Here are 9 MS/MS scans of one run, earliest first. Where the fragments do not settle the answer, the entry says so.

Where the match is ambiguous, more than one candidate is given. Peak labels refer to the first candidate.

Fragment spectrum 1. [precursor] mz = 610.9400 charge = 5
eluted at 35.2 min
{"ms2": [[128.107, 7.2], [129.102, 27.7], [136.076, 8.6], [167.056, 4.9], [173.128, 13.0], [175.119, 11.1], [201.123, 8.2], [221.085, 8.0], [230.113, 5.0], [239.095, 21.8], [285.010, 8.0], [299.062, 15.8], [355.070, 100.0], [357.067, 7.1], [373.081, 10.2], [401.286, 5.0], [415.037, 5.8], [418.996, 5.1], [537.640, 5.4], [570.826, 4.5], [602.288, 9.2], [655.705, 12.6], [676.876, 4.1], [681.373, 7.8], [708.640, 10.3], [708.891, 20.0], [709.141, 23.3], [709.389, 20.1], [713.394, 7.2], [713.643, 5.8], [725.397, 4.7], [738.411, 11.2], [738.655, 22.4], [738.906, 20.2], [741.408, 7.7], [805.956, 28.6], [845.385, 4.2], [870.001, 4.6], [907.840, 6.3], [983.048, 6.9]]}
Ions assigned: 175.119: y1 +R | 401.286: y3 +LL | 805.956: y13²⁺ | 537.640: y13³⁺ | 870.001: y14²⁺ +K | 983.048: y16²⁺ +PE | 655.705: y16³⁺ | 741.408: y18³⁺ +KE | 907.840: y22³⁺ | 201.123: b2 +VT | 173.128: a2
Call: VTQEEIKKEPEKPIDREKTC[Carbamidomethyl]PLLLR with an M+1 precursor, probability 90%
Species: Homo sapiens

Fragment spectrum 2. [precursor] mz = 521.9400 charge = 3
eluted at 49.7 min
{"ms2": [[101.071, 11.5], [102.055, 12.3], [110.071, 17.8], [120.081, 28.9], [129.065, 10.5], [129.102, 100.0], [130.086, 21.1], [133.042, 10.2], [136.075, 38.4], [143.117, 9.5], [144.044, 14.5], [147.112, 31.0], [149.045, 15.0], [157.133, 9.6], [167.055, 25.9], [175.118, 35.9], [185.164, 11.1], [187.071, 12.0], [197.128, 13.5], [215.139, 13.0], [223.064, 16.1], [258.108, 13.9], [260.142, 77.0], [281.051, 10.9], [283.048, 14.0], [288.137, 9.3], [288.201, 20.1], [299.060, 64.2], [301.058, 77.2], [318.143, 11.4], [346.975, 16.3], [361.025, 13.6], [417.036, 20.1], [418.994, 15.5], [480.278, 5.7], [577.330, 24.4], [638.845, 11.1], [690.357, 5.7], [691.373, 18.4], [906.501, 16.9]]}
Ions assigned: 147.112: y1 +K | 480.278: y4 +GYI | 577.330: y5 +P | 691.373: y6 +N | 906.501: y8 +SK | 638.845: y12²⁺ | 288.137: b2 +[Carbamyl]-ML | 129.102: y1-H2O | 130.086: y1-NH3 | 260.142: a2 | 258.108: internal-GEA | 318.143: internal-PGY | 102.055: imm E | 136.075: imm Y
Call: [Carbamyl]-MLGEALSKNPGYIK, probability 90%
Species: Homo sapiens

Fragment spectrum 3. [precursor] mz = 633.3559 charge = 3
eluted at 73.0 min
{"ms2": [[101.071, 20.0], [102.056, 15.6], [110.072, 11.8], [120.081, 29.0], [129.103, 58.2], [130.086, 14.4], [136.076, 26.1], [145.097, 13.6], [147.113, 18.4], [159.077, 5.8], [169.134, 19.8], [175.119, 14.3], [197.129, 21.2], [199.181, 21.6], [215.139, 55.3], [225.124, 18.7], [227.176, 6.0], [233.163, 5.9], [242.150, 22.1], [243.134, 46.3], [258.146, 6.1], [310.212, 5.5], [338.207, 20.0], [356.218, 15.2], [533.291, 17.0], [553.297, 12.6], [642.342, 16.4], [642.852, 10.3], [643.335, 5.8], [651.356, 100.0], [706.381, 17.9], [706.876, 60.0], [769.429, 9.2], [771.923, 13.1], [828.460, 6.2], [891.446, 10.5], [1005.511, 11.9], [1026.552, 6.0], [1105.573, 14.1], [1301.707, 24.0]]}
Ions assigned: 147.113: y1 +K | 533.291: y4 +EKE | 891.446: y7 +SRN[Deamidated] | 1105.573: y9 +TI | 553.297: y9²⁺ | 1301.707: y11 +PV | 651.356: y11²⁺ | 771.923: y13²⁺ +LQ | 828.460: y14²⁺ +L | 243.134: b2 +EL | 356.218: b3 +L | 129.103: y1-H2O | 130.086: y1-NH3 | 258.146: y2-H2O | 642.342: y11-H2O²⁺ | 642.852: y11-NH3²⁺ | 706.381: y12-H2O²⁺ | 706.876: y12-NH3²⁺ | 225.124: b2-H2O | 338.207: b3-H2O | 102.056: a1 | 215.139: a2 | 169.134: internal-PV-CO | 197.129: internal-PV | 199.181: internal-LL-CO | 227.176: internal-LL | 242.150: internal-LQ | 101.071: imm Q
Call: ELLLQPVTISRN[Deamidated]EKEK, probability 90%
Species: Homo sapiens

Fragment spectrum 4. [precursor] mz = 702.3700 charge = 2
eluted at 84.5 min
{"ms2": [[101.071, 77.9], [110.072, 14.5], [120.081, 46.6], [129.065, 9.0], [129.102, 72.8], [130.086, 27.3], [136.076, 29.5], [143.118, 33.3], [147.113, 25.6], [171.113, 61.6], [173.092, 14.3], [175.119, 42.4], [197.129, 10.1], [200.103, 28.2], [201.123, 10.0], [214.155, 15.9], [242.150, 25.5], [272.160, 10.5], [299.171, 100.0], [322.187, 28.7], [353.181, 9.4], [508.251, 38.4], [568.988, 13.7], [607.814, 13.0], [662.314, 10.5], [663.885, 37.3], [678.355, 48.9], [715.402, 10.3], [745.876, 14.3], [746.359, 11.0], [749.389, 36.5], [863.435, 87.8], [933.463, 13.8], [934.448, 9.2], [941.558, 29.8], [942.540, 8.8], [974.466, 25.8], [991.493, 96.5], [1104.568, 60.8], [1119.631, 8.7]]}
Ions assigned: 175.119: y1 +R | 322.187: y2 +F | 508.251: y4 +GE | 678.355: y6 +GL | 749.389: y7 +A | 863.435: y8 +N | 991.493: y9 +Q | 1104.568: y10 +I | 171.113: b2 +VA | 299.171: b3 +Q | 974.466: y9-NH3 | 607.814: y11-H2O²⁺ | 143.118: a2 | 129.065: internal-AG | 200.103: internal-AQ | 214.155: internal-QI-CO | 242.150: internal-QI | 101.071: imm Q | 120.081: imm F
Call: VAQIQNAGLGEFR with an M+1 precursor, probability 90%
Species: Homo sapiens

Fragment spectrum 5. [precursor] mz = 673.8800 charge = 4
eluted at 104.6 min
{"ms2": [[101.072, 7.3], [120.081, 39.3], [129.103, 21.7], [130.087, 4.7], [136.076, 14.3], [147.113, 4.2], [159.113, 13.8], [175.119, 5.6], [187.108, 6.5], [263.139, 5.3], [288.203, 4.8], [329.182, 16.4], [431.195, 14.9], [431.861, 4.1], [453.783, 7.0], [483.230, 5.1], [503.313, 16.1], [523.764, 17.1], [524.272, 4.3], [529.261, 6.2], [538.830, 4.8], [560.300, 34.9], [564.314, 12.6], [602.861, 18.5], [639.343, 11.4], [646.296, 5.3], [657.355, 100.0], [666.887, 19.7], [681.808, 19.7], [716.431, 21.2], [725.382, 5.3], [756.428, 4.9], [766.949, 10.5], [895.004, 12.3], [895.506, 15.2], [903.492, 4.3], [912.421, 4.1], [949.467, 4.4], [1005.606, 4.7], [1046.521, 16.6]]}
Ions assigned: 147.113: y1 +K | 560.300: y5 | 657.355: y6 +P | 329.182: y6²⁺ | 756.428: y7 +V | 903.492: y8 +F | 453.783: b8²⁺ | 1005.606: b9 +V | 503.313: b9²⁺ | 538.830: b10²⁺ +A | 602.861: b11²⁺ +Q | 666.887: b12²⁺ +Q | 716.431: b13²⁺ +V | 766.949: b14²⁺ +T | 895.004: b16²⁺ +QQ | 129.103: y1-H2O | 130.087: y1-NH3 | 639.343: y6-H2O | 159.113: internal-VS-CO | 187.108: internal-VS | 101.072: imm Q | 120.081: imm F | 895.506: b16²⁺ isotope
Call: KPRPVSQLVAQQVTQQFVPPTQSK with an M+1 precursor, probability 90%
Species: Homo sapiens

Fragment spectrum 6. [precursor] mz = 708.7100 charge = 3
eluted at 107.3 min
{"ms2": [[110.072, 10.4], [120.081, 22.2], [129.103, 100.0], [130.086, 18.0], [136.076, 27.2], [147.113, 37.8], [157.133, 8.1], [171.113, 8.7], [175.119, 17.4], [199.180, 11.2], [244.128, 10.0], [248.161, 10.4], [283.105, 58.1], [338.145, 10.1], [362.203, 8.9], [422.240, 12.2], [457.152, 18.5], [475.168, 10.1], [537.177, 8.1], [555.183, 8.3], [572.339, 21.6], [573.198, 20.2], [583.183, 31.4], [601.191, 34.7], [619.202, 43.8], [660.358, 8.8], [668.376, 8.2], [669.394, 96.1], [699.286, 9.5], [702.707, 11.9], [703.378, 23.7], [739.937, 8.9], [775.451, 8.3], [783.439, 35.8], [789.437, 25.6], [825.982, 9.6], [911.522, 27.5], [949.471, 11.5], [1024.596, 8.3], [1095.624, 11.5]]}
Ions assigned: 147.113: y1 +K | 248.161: y2 +T | 362.203: y3 +N | 572.339: y5 +PI | 669.394: y6 +P | 783.439: y7 +N | 911.522: y8 +K | 1024.596: y9 +L | 739.937: y14²⁺ | 775.451: y15²⁺ +A | 825.982: y16²⁺ +T | 129.103: y1-H2O | 130.086: y1-NH3 | 457.152: b4-NH3 | 699.286: b7-H2O | 702.707: p-H2O³⁺ | 244.128: internal-TAA | 422.240: internal-NPPI
Call: [Carbamyl]-QGNMTAALQAALKNPPINTK, probability 99%
Species: Homo sapiens

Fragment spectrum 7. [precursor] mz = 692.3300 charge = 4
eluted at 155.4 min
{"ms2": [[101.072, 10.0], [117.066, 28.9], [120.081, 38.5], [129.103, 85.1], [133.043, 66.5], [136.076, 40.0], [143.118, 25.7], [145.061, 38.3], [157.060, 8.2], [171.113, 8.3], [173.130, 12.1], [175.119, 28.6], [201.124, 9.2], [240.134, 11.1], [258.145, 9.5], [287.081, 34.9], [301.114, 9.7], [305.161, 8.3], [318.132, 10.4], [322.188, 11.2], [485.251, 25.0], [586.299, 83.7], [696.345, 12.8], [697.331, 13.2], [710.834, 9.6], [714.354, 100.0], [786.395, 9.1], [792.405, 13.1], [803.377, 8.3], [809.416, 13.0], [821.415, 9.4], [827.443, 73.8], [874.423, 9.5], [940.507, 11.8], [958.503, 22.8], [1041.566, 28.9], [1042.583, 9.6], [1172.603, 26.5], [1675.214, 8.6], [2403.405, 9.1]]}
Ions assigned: 175.119: y1 +R | 322.188: y2 +F | 485.251: y3 +Y | 586.299: y4 +T | 714.354: y5 +Q | 827.443: y6 +L | 1041.566: y8 +TI | 1172.603: y9 +M | 958.503: y15²⁺ | 874.423: y21³⁺ | 145.061: b2 +GS | 305.161: y2-NH3 | 696.345: y5-H2O | 697.331: y5-NH3 | 821.415: y13-NH3²⁺ | 287.081: b3-H2O | 117.066: a2 | 240.134: internal-EK-H2O | 258.145: internal-EK | 318.132: internal-STE | 101.072: imm Q | 120.081: imm F | 133.043: imm C(cam) | 136.076: imm Y
Call: GSC[Carbamidomethyl]STEVEKETQEKMTILQTYFR with an M+1 precursor, probability 75%; else GSC[Carbamidomethyl]STEVEKETQ[Deamidated]EKMTILQTYFR, probability 15%
Species: Homo sapiens

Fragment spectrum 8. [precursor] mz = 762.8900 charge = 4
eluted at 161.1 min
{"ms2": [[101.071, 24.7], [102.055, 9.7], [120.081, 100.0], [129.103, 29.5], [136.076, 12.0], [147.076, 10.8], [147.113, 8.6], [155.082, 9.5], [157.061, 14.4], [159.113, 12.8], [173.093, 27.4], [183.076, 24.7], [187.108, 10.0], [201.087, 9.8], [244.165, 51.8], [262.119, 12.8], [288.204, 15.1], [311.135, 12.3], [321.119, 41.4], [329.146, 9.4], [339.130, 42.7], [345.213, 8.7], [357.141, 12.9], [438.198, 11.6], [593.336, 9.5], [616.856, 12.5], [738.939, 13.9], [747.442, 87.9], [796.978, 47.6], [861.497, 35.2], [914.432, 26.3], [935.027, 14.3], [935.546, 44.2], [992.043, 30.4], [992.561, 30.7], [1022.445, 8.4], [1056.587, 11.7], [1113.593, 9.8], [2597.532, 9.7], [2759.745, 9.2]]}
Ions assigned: 147.113: y1 +K | 244.165: y2 +P | 345.213: y3 +T | 747.442: y13²⁺ | 796.978: y14²⁺ +V | 861.497: y15²⁺ +E | 935.027: y16²⁺ +F | 1056.587: y18²⁺ +QN[Deamidated] | 1113.593: y19²⁺ +N | 201.087: b2 +EA | 129.103: y1-H2O | 738.939: y13-NH3²⁺ | 183.076: b2-H2O | 357.141: b4-H2O | 102.055: a1 | 173.093: a2 | 159.113: internal-SV-CO | 187.108: internal-SV | 262.119: internal-FN | 101.071: imm Q | 120.081: imm F
Call: EASSVSDFNQN[Deamidated]FEVPNRIIEIANKTPK, probability 30%; else EASSVSDFNQ[Deamidated]NFEVPNRIIEIANKTPK, probability 25%; else EASSVSDFN[Deamidated]QNFEVPNRIIEIANKTPK, probability 20%; else EASSVSDFNQNFEVPNRIIEIANKTPK with an M+1 precursor, probability 10%
Species: Homo sapiens

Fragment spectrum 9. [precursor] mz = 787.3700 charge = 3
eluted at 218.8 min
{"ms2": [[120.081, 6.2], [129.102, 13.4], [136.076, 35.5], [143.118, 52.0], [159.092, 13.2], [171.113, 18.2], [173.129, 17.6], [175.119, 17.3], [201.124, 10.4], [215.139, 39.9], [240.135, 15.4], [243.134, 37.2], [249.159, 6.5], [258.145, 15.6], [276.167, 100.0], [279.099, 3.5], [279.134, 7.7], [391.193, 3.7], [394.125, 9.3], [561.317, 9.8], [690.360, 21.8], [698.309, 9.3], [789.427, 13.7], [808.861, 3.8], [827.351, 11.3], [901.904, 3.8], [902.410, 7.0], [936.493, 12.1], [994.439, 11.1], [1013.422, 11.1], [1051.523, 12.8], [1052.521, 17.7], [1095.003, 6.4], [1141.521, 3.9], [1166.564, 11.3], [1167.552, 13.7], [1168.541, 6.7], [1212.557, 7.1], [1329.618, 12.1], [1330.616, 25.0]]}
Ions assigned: 175.119: y1 +R | 561.317: y4 +C[Carbamidomethyl]LL | 690.360: y5 +E | 789.427: y6 +V | 936.493: y7 +F | 1051.523: y8 +D | 1166.564: y9 +D | 1329.618: y10 +Y | 827.351: b13-NH3²⁺ | 394.125: internal-YDD | 120.081: imm F | 136.076: imm Y
Call: [Carbamyl]-AEKEC[Carbamidomethyl]KIEYDDFVEC[Carbamidomethyl]LLR, probability 90%
Species: Homo sapiens

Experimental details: Biological source: Homo sapiens. Sample conditions: material: peripheral blood mononuclear cells; treatment: inflammatory stimulation plus dexamethasone; extract: nuclear proteins; method: Q Exactive LC-MS/MS. Enzymatic digestion was performed using trypsin. The experiment used HCD for fragmentation.